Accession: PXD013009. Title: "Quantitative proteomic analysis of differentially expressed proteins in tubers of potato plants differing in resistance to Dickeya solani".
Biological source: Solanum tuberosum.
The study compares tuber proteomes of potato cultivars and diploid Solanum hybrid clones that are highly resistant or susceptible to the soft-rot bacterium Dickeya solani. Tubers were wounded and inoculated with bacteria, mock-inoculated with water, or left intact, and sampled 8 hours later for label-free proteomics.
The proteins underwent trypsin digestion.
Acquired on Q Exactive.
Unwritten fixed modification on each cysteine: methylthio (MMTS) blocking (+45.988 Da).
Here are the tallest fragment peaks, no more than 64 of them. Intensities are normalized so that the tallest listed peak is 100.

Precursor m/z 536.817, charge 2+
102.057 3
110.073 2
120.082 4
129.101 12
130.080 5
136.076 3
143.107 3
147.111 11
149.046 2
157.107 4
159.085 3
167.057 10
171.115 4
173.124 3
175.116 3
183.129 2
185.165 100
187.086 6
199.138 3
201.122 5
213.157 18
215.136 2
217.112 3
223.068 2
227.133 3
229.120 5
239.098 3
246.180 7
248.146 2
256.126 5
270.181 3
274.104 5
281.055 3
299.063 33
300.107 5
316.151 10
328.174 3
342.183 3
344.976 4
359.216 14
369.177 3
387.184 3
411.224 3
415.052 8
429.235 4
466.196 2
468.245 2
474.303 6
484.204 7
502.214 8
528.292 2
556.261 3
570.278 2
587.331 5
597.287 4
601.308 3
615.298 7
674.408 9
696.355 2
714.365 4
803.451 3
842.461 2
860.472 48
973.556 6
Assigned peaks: 147.111 y1 +K | 246.180 y2 +V | 674.408 y6 | 803.451 y7 +E | 860.472 y8 +G | 973.556 y9 +I | 213.157 b2 +VI | 270.181 b3 +G | 714.365 b7 | 129.101 y1-H2O | 842.461 y8-H2O | 468.245 b5-H2O | 696.355 b7-H2O | 185.165 a2 | 201.122 internal-SL | 229.120 internal-LD | 274.104 internal-GES | 316.151 internal-SLD | 387.184 internal-IGES | 429.235 internal-SLDL
ID: VIGESLDLVK, 99%
Mods: none
Molecular formula: C48H85N11O16
Monoisotopic mass: 1071.6176 Da
Explained intensity: 55%
Backbone bonds with an ion: 7 of 9
Measured neutral mass: 1071.619 Da
Order taken from the database: S5-D7